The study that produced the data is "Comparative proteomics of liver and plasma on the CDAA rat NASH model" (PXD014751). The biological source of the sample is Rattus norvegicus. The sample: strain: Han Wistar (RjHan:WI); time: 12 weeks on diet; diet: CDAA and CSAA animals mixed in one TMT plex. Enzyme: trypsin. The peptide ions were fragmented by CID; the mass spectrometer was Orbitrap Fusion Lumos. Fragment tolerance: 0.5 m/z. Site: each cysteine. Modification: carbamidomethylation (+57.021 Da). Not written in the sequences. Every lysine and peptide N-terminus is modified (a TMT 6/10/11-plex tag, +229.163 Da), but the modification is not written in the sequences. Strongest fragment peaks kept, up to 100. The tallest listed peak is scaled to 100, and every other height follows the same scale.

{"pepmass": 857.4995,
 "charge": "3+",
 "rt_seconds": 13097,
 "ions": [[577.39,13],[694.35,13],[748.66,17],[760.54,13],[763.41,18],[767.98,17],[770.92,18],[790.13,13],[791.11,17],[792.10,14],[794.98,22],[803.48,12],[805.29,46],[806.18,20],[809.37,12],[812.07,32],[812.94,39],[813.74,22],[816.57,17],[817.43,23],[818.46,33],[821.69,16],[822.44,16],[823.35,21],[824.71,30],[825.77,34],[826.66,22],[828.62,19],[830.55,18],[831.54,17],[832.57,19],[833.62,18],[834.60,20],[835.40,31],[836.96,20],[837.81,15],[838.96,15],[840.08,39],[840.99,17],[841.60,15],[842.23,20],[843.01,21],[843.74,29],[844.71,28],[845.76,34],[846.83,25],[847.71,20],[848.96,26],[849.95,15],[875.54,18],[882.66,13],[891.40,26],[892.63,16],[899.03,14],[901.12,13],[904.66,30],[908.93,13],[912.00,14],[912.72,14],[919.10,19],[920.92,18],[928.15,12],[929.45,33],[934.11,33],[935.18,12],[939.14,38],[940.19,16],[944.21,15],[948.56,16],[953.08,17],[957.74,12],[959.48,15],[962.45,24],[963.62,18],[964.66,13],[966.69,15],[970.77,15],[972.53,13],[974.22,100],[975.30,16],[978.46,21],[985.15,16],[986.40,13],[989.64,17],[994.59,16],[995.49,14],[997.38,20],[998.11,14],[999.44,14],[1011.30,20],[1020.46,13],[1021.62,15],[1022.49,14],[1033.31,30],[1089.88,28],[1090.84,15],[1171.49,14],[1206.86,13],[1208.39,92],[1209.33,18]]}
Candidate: YLSTPIFSKLAQWSNK
Chance of being right: 0.99
Other candidates: none close
Modifications: only the fixed ones; Theoretical neutral mass: 2569.4877 Da; Error: -4.3 ppm; Intensity explained: 13%; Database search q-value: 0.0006; Observed mass: 2569.477 Da
Interpreted peaks:
577.39 y3
694.35 b4
748.66 b9^2
760.54 y9^2
763.41 y4
805.29 b10^2
891.40 y5
904.66 b12^2 or b6
939.14 y12^2
962.45 y6
963.62 y6 iso1
989.64 y13^2